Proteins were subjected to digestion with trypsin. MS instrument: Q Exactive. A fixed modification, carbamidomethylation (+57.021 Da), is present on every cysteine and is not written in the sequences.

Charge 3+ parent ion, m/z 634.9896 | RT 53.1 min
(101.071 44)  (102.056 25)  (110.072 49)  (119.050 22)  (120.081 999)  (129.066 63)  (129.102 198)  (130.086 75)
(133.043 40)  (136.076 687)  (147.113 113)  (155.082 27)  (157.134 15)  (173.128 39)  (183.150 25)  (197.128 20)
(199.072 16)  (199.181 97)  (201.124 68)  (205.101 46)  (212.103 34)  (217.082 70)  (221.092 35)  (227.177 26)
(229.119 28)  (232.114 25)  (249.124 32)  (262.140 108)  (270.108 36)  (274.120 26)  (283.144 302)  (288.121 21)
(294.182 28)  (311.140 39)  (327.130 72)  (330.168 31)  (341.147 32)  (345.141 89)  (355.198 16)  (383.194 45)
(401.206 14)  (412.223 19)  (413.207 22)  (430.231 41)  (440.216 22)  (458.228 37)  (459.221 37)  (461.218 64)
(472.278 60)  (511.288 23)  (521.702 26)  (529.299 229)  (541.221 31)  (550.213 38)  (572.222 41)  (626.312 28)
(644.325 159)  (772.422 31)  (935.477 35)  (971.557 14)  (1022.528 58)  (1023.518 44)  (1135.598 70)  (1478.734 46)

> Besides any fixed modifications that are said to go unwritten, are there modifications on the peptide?
Yes (deamidation on N12).

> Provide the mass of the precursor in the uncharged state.
First m/z − 1.00728, then × 3: 1901.947 Da.

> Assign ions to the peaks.
y1 147.113; y2 262.140; y4 472.278; y5 529.299; y6 644.325; y7 772.422; y8 935.477; y10 1135.598; b2 311.140; y1-H2O 129.102; y1-NH3 130.086; y5-H2O 511.288; y6-H2O 626.312; a2 283.144; GA-CO internal 101.071; GA internal 129.066; GP internal 155.082; IS-CO internal 173.128; TD-H2O internal 199.072; II-CO internal 199.181; IS internal 201.124; TD internal 217.082; YG internal 221.092; II internal 227.177; DI internal 229.119; N(+0.98)GP internal 270.108; ATD internal 288.121; TDI internal 330.168; GATD internal 345.141; N(+0.98)GPI internal 383.194; ATDI internal 401.206; imm(F) 120.081; imm(Y) 136.076

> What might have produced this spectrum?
{"FYGATDIISYKN(+0.98)GPIDK": 0.99}

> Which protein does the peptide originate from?
NADP-dependent alcohol dehydrogenase (HMPREF9195_02200, A0AA87TDY3, Treponema medium), residues 155 to 171; number of other genes with the same peptide: 2.

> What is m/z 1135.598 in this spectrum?
The ion y10 gives the peak at m/z 1135.598; it corresponds to the last 10 residues (ISYKNGPIDK), charge 1+.